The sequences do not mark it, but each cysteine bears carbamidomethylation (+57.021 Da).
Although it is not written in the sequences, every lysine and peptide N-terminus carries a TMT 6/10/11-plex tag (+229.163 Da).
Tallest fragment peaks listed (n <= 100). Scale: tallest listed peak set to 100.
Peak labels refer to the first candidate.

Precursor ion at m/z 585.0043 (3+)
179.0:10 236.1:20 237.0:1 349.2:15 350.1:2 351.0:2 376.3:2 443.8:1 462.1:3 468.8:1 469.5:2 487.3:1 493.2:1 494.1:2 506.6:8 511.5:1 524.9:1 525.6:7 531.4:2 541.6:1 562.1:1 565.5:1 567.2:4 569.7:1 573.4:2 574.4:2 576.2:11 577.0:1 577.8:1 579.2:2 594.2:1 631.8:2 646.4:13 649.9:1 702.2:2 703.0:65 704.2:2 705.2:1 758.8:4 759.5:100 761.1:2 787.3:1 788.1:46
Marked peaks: 759.5 = b9²⁺, 703.0 = b8²⁺, 788.1 = b10²⁺, 236.1 = y2, 349.2 = y3, 646.4 = b7²⁺, 179.0 = y1, 525.6 = b5²⁺, 350.1 = y3 M+1
Proposed sequence: LKDAYEIILGC [99%]
Calculated mass: 1751.9897 Da; Precursor mass error: +0.8 ppm; Bonds covered: 5 of 10; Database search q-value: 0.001; Species: Paratrimastix pyriformis; Neutral mass: 1751.991 Da; Termini: one end was not made by the enzyme

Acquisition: Sample organism: Paratrimastix pyriformis. Peptides were generated by digestion with trypsin. Peptides were fragmented with CID and the spectra were recorded on Orbitrap Fusion. Low-resolution MS/MS; allow 0.5 m/z on fragment masses.